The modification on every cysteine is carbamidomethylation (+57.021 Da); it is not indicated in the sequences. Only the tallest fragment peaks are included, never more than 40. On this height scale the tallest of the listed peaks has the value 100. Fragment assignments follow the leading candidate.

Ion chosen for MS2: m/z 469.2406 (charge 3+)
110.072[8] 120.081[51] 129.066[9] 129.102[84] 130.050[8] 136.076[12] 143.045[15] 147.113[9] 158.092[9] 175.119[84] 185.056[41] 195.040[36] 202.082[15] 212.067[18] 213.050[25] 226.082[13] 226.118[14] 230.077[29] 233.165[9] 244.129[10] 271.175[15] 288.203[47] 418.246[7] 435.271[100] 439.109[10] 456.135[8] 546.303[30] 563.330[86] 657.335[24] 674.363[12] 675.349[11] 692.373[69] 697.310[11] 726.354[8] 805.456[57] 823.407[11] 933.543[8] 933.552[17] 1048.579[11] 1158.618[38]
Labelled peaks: 120.081 is F immonium; 158.092 is y1-NH3; 175.119 is y1; 202.082 is a2; 212.067 is b2-H2O; 213.050 is b2-NH3; 230.077 is b2; 244.129 is internal DK; 271.175 is y2-NH3; 288.203 is y2; 418.246 is y3-NH3; 435.271 is y3; 456.135 is b4-NH3; 546.303 is y4-NH3; 563.330 is y4; 674.363 is y5-H2O; 675.349 is y5-NH3; 692.373 is y5; 697.310 is b6-NH3; 805.456 is y6; 933.552 is y7; 1048.579 is y8; 1158.618 is y9-H2O
Call: DNQDKLEQFIR
Match probability: 99%
Modifications: none | Elemental formula: C60H96N18O21 | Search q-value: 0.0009 | Stretches of unproven order: D1-N2

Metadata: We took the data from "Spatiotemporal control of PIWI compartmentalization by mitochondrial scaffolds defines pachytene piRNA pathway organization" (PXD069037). In terms of species, the sample is from Mus musculus. Recorded for this sample: material: testis; genotype: wild type; time: adult; extract: immunoprecipitate. Cleaved with trypsin. The peptides were measured on Q Exactive. Peaks come from MaxQuant's processed lists, in which most multiply charged fragments are given as 1+.